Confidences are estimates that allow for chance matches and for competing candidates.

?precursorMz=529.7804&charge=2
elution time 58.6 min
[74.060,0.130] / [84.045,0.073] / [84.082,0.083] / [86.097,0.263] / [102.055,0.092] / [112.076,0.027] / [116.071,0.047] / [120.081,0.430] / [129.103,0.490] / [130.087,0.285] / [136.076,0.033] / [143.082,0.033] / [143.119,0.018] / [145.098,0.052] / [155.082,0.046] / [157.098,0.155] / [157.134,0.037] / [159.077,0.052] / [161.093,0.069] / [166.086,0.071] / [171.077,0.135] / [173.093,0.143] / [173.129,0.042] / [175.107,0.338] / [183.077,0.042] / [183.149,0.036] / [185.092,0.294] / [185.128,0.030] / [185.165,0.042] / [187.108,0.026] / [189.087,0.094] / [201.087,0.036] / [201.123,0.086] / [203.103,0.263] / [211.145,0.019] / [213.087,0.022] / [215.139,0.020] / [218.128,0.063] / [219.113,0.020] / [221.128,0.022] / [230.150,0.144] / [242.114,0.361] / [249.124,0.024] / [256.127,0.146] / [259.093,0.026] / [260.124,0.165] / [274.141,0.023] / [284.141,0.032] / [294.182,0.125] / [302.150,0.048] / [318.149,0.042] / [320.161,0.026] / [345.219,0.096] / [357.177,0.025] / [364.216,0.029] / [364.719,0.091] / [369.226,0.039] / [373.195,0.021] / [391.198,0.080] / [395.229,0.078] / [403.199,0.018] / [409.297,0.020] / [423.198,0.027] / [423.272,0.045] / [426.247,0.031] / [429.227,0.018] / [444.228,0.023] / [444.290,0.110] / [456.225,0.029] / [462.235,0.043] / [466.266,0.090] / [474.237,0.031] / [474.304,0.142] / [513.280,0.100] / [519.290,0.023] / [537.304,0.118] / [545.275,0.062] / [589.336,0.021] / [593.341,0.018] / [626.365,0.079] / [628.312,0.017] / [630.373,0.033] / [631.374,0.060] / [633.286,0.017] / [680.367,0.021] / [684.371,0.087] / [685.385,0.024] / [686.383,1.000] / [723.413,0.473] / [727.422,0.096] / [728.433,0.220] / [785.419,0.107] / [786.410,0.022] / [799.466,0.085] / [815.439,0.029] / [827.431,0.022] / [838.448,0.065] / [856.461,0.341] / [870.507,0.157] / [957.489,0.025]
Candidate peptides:
1) TTATFAATKF 0.99
Chemical formula: C49H75N11O15 | Calculated mass: 1057.5444 Da | Intensity explained: 30% | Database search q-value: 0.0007 | Source protein: Protein Tob1 (TOB1, P50616) | Species: Homo sapiens | Neutral mass: 1057.546 Da | Residues whose order the peaks leave open: none
Fragment annotation: a1 (74.060), immonium K-NH3 (84.082), immonium F (120.081), y1 (166.086), a2 (175.107), b2-H2O (185.092), b2 (203.103), b3-H2O (256.127), b3 (274.141), y2 (294.182), internal ATF-H2O (302.150), internal ATF (320.161), b4-H2O (357.177), internal ATFA (391.198), y3 (395.229), y4 (466.266), y5-H2O (519.290), y5 (537.304), y6 (684.371), y7 (785.419), y8-H2O (838.448), y8 (856.461)
Looks chimeric with: TSFPLSGPPR (2+, m/z 529.79): b2 (189.087), y3 (369.226), y4 (426.247), y5 (513.280), y6 (626.365), y7 (723.413)

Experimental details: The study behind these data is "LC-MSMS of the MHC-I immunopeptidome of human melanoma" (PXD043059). The sample is from Homo sapiens. Conditions of this sample: extract: MHC class I immunoprecipitated peptides. No digest: the peptides were measured without adding a protease. Acquisition was done on orbitrap.